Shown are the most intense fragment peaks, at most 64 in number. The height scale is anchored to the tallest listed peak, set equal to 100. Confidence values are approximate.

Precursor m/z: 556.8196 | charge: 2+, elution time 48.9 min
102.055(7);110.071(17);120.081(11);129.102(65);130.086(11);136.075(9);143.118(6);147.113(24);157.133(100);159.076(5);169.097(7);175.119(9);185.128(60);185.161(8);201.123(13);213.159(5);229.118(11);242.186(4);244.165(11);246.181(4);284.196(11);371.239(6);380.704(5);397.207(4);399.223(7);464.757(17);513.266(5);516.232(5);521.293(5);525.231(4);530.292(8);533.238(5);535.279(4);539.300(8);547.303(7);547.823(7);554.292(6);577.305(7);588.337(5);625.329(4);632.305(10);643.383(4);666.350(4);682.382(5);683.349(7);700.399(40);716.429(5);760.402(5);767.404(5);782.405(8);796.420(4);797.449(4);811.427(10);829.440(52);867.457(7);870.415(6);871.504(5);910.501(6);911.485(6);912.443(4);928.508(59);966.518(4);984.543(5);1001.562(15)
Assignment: unknown
Neutral mass: 1111.625 Da

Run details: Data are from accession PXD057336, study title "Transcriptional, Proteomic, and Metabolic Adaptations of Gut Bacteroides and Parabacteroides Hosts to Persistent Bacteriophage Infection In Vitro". Digestion of the proteins employed trypsin. Spectra were acquired by HCD fragmentation; the instrument was Orbitrap Exploris 480.